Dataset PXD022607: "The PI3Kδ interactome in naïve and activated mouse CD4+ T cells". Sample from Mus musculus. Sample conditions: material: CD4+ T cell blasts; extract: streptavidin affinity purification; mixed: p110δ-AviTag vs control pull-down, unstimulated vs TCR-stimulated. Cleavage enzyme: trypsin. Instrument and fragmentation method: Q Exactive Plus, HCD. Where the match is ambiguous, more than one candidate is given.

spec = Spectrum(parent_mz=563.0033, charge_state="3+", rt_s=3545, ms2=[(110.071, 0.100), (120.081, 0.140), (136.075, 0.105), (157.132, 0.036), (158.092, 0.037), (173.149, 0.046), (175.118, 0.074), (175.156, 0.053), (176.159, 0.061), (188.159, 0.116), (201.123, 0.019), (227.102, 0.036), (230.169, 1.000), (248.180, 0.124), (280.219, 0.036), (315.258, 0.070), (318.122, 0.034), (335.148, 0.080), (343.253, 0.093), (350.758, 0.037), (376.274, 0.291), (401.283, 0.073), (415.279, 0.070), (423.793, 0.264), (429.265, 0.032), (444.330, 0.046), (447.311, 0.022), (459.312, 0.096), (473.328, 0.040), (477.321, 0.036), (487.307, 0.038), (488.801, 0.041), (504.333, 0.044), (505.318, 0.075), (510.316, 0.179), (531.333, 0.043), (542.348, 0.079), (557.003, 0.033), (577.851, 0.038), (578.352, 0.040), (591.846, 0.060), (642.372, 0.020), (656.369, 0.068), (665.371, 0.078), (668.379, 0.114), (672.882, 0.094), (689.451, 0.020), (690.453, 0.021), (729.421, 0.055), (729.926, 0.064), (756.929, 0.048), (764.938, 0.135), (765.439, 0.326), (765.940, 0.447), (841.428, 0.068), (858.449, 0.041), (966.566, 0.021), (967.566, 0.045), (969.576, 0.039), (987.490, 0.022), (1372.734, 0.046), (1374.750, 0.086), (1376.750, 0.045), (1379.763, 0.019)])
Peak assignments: 376.274 -> y1 +K(tmt) | 505.318 -> y2 +E | 668.379 -> y3 +Y | 858.449 -> y4 +W(kyn) | 987.490 -> y5 +E | 672.882 -> y6++ +K(tmt) | 343.253 -> b1 +(tmt)-I | 350.758 -> b2++ +K(tmt) | 415.279 -> b3++ +E | 510.316 -> b4++ +W(kyn) | 591.846 -> b5++ +Y | 656.369 -> b6++ +E | 487.307 -> y2-H2O | 841.428 -> y4-NH3 | 315.258 -> a1 | 557.003 -> precursor-H2O+++ | 136.075 -> immonium Y | 230.169 -> intact tag
Hits: {"(tmt)-IK(tmt)EW(kyn)YEK(tmt)": "probable"}
Mods: a TMT 6/10/11-plex tag on the N-terminus, a TMT 6/10/11-plex tag on K2, oxidation to kynurenine on W4 and a TMT 6/10/11-plex tag on K7
Chemical formula: C71[13C]12H130N13[15N]3O20
Calculated mass: 1685.9961 Da
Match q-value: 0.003
Precursor neutral mass: 1685.988 Da